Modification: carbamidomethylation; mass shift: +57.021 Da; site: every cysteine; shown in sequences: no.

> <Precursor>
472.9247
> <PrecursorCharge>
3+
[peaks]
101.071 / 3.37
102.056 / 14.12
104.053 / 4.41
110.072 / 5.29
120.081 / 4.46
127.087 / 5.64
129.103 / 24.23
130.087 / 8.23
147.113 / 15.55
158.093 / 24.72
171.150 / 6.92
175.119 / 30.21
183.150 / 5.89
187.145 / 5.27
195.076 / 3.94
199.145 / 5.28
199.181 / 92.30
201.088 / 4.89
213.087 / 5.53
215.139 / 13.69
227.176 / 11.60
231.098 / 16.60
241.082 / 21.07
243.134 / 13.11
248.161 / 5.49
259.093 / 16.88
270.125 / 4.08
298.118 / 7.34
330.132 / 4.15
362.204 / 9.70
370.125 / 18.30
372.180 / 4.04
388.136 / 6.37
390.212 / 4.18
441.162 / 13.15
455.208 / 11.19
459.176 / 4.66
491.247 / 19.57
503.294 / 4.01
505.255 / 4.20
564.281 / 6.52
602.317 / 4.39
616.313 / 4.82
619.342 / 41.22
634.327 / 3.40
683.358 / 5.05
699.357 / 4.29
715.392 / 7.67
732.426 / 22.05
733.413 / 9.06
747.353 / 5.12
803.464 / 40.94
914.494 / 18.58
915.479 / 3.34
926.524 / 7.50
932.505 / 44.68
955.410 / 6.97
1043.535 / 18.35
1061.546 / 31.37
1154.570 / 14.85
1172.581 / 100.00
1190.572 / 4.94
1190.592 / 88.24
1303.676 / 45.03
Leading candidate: LIEEEALKENTK
Match probability: 99%
Mods: none; Monoisotopic mass: 1415.7508 Da; Error: +1.1 ppm; Bond coverage: 11 of 11; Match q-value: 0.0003; Precursor neutral mass: 1415.752 Da; Order taken from the database: none
Peak assignments: 147.113: y1, 248.161: y2, 362.204: y3, 491.247: y4, 619.342: y5, 732.426: y6, 803.464: y7, 932.505: y8, 1061.546: y9, 1190.592: y10, 1303.676: y11, 227.176: b2, 926.524: b8, 129.103: y1-H2O, 130.087: y1-NH3, 602.317: y5-NH3, 914.494: y8-H2O, 915.479: y8-NH3, 1043.535: y9-H2O, 1172.581: y10-H2O, 199.181: a2, 201.088: int. EA, 215.139: int. IE-CO, 231.098: int. EE-CO, 241.082: int. EE-H2O, 243.134: int. IE, 259.093: int. EE, 330.132: int. EEA, 370.125: int. EEE-H2O, 372.180: int. IEE, 388.136: int. EEE, 459.176: int. EEEA, 102.056: Imm-E

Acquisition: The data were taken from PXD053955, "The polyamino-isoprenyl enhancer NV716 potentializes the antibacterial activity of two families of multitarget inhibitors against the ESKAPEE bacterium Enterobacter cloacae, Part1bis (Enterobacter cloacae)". Species: Enterobacter cloacae. Sample conditions: strain: ATCC 23355; material: cell lysate; extract: streptavidin enrichment of click-labelled proteins. The enzyme used for digestion was trypsin. Instrument used: Q Exactive Plus. Fragments with a clear isotope pattern were recalculated as singly charged ions.